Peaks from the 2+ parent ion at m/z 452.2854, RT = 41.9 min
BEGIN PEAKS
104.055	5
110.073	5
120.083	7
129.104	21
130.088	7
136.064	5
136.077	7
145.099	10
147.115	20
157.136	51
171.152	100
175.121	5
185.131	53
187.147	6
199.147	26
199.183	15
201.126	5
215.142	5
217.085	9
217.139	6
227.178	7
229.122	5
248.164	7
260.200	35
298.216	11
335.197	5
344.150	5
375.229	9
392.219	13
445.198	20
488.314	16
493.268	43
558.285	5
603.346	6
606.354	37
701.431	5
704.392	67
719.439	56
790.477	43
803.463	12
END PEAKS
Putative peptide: IALLTGSTK [very high, 99%]
Elemental formula: C40H74N10O13
Precursor error: +13.9 ppm
Intensity explained: 52%
Cleavages seen: 8 of 8
Peak identities: 129.104 (y1-18); 130.088 (y1-17); 147.115 (y1); 157.136 (a2); 185.131 (b2); 187.147 (internal LT-28); 199.183 (internal LL-28); 215.142 (internal LT); 227.178 (internal LL); 248.164 (y2); 298.216 (b3); 335.197 (y3); 392.219 (y4); 493.268 (y5); 606.354 (y6); 701.431 (y7-18); 719.439 (y7); 790.477 (y8)
Likely co-fragmented peptide: VVTDLDLK (2+, m/z 451.77): 199.147 (b2); 260.200 (y2); 375.229 (y3); 488.314 (y4); 603.346 (y5); 704.392 (y6); 803.463 (y7)

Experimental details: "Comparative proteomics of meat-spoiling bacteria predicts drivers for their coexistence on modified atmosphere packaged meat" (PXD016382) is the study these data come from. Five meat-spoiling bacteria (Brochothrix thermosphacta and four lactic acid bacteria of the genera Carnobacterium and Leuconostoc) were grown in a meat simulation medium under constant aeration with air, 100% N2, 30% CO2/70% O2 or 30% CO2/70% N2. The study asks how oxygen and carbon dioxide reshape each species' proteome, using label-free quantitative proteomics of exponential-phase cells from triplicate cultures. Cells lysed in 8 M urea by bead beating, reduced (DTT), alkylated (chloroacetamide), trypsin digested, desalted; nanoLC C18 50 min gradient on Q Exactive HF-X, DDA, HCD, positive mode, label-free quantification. Sample conditions: material: bacterial cells; medium: meat simulation medium; time: exponential growth phase. The protease used was trypsin. The measurements used Q Exactive HF-X as the mass spectrometer and HCD for fragmentation.